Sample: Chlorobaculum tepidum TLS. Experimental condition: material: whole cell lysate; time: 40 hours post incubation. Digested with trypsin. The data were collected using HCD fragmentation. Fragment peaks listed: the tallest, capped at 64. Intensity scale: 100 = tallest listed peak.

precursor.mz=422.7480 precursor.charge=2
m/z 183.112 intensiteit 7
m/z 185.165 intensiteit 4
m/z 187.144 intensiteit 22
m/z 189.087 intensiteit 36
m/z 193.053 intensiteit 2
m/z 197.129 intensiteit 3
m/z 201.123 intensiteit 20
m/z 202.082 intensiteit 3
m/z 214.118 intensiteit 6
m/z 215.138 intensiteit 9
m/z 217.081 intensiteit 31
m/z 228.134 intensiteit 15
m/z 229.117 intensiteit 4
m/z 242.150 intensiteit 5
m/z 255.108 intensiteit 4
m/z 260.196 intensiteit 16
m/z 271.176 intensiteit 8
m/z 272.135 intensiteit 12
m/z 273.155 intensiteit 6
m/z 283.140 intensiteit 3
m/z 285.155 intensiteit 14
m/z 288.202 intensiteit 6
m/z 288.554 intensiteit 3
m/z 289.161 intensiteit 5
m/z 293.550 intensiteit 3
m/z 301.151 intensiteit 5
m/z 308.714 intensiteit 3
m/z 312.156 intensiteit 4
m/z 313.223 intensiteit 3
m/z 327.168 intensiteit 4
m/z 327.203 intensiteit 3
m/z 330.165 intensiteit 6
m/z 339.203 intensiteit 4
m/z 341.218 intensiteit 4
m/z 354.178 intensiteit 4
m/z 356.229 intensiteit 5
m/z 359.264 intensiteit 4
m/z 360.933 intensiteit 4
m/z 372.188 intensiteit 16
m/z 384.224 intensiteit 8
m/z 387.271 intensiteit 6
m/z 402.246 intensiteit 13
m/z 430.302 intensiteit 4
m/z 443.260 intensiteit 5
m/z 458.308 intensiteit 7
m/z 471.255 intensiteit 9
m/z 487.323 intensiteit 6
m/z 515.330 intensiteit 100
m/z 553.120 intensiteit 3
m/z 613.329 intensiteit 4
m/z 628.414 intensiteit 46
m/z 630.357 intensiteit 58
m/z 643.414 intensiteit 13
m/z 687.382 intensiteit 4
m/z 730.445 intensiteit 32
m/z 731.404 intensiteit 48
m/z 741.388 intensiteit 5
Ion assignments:
288.202  y2+ +IR
387.271  y3+ +V
458.308  y4+ +A
515.330  y5+ +G
628.414  y6+ +L
217.081  b2+ +SE
330.165  b3+ +L
271.176  y2-NH3+
312.156  b3-H2O+
189.087  a2+
228.134  int GAV
242.150  int LGA
341.218  int LGAV
Leading candidate: SELGAVIR (probable); or ITDLLNR (outside chance)
Chemical formula: C36H65N11O12; Error: +0.0 ppm; Explained intensity: 40%; Bonds covered: 5 of 7; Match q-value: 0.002; Species: Chlorobaculum tepidum
Likely co-fragmented peptide: LSGGVAVLK, charge 2, m/z 422.27; its peaks: b2+ 201.123, y2+ 260.196, y3+ 359.264, y4+ 430.302, y7+ 643.414, y8+ 730.445